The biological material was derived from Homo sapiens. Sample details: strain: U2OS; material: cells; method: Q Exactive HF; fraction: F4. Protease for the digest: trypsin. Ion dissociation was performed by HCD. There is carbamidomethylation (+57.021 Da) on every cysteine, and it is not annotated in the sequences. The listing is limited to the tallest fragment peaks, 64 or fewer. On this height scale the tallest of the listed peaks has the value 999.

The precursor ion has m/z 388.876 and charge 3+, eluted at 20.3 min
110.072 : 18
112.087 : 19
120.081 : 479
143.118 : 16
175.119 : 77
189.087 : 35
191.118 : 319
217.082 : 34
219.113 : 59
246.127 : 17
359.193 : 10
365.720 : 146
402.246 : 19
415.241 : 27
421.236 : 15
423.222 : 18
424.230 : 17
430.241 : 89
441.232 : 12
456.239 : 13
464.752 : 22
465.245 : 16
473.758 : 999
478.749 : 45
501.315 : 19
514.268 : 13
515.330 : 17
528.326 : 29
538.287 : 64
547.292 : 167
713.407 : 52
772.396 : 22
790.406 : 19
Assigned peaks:
imm(R-NH3) 112.087
imm(F) 120.081
y(1) 175.119
int(SE-CO) 189.087
a(2) 191.118
int(SE) 217.082
b(2) 219.113
y(6)^2+ 365.720
y(3)-NH3 415.241
y(7)-H2O^2+ 421.236
y(7)^2+ 430.241
y(8)-H2O^2+ 464.752
y(8)-NH3^2+ 465.245
y(8)^2+ 473.758
y(4)-NH3 528.326
y(9)-H2O^2+ 538.287
y(9)^2+ 547.292
y(6)-NH3 713.407
First choice: AFSEGQITRR [99%]
Modifications: none; Theoretical neutral mass: 1163.6047 Da; Explained intensity: 91%; Backbone bonds with an ion: 5 of 9; From protein: Cell division cycle-associated 7-like protein (CDCA7L, Q96GN5); Taxon: Homo sapiens; Neutral mass: 1163.606 Da